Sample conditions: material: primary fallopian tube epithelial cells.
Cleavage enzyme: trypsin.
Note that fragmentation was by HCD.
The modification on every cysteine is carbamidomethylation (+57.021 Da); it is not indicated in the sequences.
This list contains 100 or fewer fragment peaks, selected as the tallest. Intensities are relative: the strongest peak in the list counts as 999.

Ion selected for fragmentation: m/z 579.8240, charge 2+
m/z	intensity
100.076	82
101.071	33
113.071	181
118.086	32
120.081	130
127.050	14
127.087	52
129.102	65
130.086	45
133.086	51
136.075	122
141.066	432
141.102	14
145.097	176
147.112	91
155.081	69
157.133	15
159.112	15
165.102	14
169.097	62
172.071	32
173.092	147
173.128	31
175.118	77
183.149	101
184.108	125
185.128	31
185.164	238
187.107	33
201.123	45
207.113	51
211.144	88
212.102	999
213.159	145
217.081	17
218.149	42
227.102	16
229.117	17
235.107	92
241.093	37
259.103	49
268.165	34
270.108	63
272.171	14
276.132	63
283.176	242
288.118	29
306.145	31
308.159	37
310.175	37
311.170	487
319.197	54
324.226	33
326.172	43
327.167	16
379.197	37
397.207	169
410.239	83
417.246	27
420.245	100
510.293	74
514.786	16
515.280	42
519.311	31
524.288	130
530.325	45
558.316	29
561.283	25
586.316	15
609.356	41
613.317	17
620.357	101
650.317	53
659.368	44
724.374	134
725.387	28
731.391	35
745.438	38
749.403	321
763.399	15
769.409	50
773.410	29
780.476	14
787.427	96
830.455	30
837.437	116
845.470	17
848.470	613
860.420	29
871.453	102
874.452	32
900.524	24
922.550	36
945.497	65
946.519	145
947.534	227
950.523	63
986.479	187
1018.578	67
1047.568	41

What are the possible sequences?
[Carbamyl]-PAVVETVTTAK
Conf.: firm
Other candidates: none

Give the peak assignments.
{"113.071": "a1", "129.102": "y1-H2O", "130.086": "y1-NH3", "141.066": "b1", "145.097": "internal-TA-CO", "147.112": "y1", "155.081": "internal-TA-H2O", "173.092": "internal-TA", "184.108": "a2", "201.123": "y2-NH3", "212.102": "b2", "218.149": "y2", "229.117": "internal-VE", "283.176": "a3", "311.170": "b3", "319.197": "y3", "410.239": "b4", "420.245": "y4", "519.311": "y5", "620.357": "y6", "731.391": "y7-H2O", "749.403": "y7", "830.455": "y8-H2O", "848.470": "y8", "947.534": "y9", "1018.578": "y10"}

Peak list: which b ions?
b1, b2, b3 and b4.

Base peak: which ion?
Ion b2 is the peak at m/z 212.102: the first 2 residues (PA), charge 1+.

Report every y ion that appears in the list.
y1, y2, y3, y4, y5, y6, y7, y8, y9 and y10.